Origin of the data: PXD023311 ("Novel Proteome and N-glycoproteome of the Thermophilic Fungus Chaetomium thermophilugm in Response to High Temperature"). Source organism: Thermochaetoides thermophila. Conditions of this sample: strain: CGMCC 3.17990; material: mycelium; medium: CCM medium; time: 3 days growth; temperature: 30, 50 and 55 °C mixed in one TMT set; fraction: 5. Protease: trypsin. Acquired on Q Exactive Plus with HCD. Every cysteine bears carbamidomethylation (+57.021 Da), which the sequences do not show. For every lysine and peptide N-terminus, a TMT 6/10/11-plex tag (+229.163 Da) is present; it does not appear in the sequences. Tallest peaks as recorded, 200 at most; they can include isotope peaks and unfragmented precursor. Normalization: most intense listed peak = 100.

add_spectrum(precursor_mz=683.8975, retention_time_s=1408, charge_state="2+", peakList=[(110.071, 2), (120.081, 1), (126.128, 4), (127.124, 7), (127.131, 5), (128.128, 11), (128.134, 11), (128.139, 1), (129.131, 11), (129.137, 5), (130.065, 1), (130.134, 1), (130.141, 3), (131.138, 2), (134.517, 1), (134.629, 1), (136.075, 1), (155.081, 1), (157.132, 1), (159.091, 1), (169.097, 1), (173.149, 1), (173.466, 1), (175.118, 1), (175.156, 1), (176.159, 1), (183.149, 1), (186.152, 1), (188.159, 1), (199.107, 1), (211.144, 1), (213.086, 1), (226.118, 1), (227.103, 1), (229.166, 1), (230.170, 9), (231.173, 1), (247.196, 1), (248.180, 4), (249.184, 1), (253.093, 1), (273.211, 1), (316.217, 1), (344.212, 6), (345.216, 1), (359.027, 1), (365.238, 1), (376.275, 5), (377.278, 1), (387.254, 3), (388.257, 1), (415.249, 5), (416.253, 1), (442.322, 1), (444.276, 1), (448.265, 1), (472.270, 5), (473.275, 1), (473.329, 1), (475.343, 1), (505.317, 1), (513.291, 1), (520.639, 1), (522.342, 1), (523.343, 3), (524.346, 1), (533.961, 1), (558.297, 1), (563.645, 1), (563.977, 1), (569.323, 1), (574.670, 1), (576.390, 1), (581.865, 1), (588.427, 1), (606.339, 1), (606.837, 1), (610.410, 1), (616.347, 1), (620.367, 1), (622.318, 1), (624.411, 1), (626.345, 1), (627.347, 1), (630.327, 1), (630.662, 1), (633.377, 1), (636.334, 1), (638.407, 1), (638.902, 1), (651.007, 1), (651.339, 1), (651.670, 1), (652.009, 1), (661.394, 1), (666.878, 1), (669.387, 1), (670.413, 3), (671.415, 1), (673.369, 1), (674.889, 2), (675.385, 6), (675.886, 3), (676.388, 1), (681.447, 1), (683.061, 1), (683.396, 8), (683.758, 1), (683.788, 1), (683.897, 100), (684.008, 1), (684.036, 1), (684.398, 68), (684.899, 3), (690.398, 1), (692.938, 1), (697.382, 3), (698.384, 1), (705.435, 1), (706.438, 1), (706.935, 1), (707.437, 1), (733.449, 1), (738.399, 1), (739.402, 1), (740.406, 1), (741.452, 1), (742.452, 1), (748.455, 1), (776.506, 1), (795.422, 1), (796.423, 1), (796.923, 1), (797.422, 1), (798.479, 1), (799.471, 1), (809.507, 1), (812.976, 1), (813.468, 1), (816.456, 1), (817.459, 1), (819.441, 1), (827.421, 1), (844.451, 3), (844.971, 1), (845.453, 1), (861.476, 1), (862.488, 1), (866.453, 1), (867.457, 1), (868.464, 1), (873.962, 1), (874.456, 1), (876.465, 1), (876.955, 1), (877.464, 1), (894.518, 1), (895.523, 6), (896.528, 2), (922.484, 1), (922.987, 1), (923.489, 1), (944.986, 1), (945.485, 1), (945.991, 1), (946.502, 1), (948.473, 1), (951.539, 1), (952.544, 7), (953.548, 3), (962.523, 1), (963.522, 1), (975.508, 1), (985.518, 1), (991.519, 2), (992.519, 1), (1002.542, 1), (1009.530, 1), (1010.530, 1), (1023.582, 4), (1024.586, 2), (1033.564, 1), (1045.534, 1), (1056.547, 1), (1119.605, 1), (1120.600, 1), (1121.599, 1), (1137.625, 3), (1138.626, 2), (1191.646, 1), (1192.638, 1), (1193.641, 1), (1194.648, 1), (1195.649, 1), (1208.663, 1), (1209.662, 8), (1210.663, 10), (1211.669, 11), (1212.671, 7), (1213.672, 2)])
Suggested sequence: NAGPGAFFK
ID confidence: 99%
Modifications: only the fixed ones
Error: -0.5 ppm
Matched intensity: 76%
From protein: Putative cell division control protein (CTHT_0027280, G0S6Y2)
Residues: 782-790
Measured neutral mass: 1365.780 Da
Order not fixed by the main ion series: none
Peaks accounted for: 683.897 = precursor++ | 684.398 = precursor++ M+1 | 128.128 = reporter | 129.131 = reporter | 128.134 = reporter | 230.170 = intact tag | 952.544 = y7 | 127.124 = reporter | 895.523 = y6 | 344.212 = b1 | 675.385 = precursor-NH3++ | 472.270 = b3 | 376.275 = y1 | 127.131 = reporter | 415.249 = b2 | 129.137 = reporter | 126.128 = reporter | 1023.582 = y8 | 670.413 = y3 | 523.343 = y2 | 697.382 = b6 | 675.886 = precursor-NH3++ M+1 | 387.254 = a2 | 953.548 = y7 M+1 | 844.451 = b7 | 130.141 = reporter | 684.899 = precursor++ M+2 | 131.138 = reporter | 896.528 = y6 M+1 | 674.889 = precursor-H2O++ | 1024.586 = y8 M+1 | 991.519 = b8 | 626.345 = b5 | 845.453 = b7 M+1 | 669.387 = a6 | 741.452 = y4 | 671.415 = y3 M+1 | 316.217 = a1 | 992.519 = b8 M+1 | 816.456 = a7 | 473.275 = b3 M+1 | 698.384 = b6 M+1 | 231.173 = intact tag M+1 | 963.522 = a8 | 130.134 = reporter | 120.081 = F immonium | 524.346 = y2 M+1 | 416.253 = b2 M+1 | 377.278 = y1 M+1 | 345.216 = b1 M+1 | 742.452 = y4 M+1 | 817.459 = a7 M+1 | 569.323 = b4 | 444.276 = a3 | 627.347 = b5 M+1 | 676.388 = precursor-NH3++ M+2 | 448.265 = y6++ | 128.139 = reporter | 388.257 = a2 M+1 | 827.421 = b7-NH3 | 155.081 = internal GP | 226.118 = internal AGP